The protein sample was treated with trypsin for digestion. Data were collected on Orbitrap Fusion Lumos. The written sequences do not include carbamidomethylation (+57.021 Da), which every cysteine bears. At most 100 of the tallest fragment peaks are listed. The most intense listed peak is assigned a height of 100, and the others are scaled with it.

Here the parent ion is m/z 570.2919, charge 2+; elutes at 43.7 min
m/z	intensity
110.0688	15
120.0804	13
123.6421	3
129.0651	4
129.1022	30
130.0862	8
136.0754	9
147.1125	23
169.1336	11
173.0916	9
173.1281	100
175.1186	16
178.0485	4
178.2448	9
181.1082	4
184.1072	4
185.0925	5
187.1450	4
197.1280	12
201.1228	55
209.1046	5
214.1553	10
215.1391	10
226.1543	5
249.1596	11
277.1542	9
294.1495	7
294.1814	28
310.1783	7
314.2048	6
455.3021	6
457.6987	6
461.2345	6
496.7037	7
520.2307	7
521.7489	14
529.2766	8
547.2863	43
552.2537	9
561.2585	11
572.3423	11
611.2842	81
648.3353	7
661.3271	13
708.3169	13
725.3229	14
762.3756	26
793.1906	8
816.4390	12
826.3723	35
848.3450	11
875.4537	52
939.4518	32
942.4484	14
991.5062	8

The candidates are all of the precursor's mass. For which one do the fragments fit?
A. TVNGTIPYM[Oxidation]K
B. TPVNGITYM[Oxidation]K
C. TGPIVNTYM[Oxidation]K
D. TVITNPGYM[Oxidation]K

(D)

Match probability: 98%
Identified fragments:
  147.1125 y1
  294.1495 y2
  611.2842 y5
  725.3229 y6
  826.3723 y7
  939.4518 y8
  201.1228 b2
  314.2048 b3
  129.1022 y1-H2O
  130.0862 y1-NH3
  547.2863 y5-CH4SO
  661.3271 y6-CH4SO
  762.3756 y7-CH4SO
  875.4537 y8-CH4SO
  461.2345 y8-H2O++
  173.1281 a2
  187.1450 int(IT-CO)
  197.1280 int(IT-H2O)
  215.1391 int(IT)
  136.0754 imm(Y)